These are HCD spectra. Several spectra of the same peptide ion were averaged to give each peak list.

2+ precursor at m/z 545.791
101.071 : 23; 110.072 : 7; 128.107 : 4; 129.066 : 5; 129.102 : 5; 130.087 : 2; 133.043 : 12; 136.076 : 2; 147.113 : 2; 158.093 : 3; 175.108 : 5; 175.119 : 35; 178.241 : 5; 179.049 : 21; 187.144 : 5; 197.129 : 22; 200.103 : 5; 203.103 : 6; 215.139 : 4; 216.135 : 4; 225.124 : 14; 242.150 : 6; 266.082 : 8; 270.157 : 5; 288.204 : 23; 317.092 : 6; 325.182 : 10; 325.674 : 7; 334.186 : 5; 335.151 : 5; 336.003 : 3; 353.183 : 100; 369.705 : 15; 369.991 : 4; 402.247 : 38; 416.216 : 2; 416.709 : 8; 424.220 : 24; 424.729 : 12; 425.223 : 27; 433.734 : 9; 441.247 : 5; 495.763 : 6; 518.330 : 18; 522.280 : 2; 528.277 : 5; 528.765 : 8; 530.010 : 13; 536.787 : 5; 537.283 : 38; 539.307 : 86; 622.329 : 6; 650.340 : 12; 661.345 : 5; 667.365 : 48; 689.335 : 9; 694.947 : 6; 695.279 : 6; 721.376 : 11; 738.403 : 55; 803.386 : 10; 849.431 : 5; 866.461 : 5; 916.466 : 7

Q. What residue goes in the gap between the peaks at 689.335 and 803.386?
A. They sit 114.051 apart, and that matches asparagine (N) (residue mass 114.043).

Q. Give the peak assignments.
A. y1 +R at 175.119, y2 +L at 288.204, y3 +N at 402.247, y4 +H at 539.307, y4 2+ at 270.157, y5 +Q at 667.365, y5 2+ at 334.186, y6 +A at 738.403, y6 2+ at 369.705, y7 +Q at 866.461, y7 2+ at 433.734, b2 +E(pyro)L at 225.124, b3 +Q at 353.183, b4 +A at 424.220, b6 +QH at 689.335, b7 +N at 803.386, b8 +L at 916.466, y1-NH3 at 158.093, y4-NH3 at 522.280, y5-NH3 at 650.340, y5-NH3 2+ at 325.674, y6-NH3 at 721.376, y7-NH3 at 849.431, y7-NH3 2+ at 425.223, a2 at 197.129, a6 at 661.345, precursor-H2O 2+ at 536.787, precursor-NH3 2+ at 537.283, internal-QA at 200.103, internal-LQ at 242.150, internal-LQAQ at 441.247, immonium Q at 101.071, immonium H at 110.072

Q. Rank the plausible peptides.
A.
1) E(pyro)LQAQHNLR (confidence 99%)

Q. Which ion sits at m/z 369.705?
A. Peak at m/z 369.705, assigned y6 2+: the last 6 residues (AQHNLR), charge 2+.

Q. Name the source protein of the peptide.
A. Keratin, type I cuticular Ha1 (KRT31, Q15323), residues 285 to 293 (not unique: other genes encoding it, 3).

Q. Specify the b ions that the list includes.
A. b2, b3, b4, b6, b7 and b8.